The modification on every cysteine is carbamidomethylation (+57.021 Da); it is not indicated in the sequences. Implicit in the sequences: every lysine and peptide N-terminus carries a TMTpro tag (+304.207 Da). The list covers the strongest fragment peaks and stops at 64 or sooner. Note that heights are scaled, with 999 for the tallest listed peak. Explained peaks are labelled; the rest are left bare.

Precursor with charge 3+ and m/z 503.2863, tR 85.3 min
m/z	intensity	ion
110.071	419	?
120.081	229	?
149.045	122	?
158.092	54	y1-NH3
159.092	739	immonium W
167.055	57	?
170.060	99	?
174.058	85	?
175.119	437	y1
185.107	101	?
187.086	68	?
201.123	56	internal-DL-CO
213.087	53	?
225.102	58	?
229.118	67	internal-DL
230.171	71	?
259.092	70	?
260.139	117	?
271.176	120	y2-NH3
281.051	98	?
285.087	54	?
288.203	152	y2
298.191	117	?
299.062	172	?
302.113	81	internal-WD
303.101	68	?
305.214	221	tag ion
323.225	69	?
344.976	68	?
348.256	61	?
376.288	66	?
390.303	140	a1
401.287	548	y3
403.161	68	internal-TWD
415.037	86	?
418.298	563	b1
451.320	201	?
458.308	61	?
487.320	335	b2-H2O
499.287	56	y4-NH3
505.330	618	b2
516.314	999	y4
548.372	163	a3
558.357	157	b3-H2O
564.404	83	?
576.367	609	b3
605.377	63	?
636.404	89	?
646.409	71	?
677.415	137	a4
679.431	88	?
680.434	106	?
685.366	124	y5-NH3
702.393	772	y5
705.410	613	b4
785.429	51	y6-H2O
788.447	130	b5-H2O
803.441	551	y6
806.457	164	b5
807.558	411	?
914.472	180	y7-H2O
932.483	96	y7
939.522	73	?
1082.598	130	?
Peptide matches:
1. LSAETWDLLR | secure, 99%
Elemental formula: C62[13C]7H111N15[15N]2O20 | Theoretical neutral mass: 1506.8367 Da | Mass error: +0.3 ppm | Share of listed intensity explained: 70% | Bonds covered: 9 of 9

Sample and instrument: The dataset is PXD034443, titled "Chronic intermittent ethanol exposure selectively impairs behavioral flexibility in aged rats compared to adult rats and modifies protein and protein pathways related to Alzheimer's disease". The material is from Rattus norvegicus. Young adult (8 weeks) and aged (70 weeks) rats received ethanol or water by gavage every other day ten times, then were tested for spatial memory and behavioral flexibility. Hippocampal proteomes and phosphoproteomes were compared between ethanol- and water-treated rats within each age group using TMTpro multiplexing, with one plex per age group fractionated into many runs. The sample: material: hippocampus; time: aged (70 weeks old at start); tmt mix: ethanol gavage and water gavage rats; fraction: 6. The digest was prepared with trypsin. The instrument used was Q Exactive HF.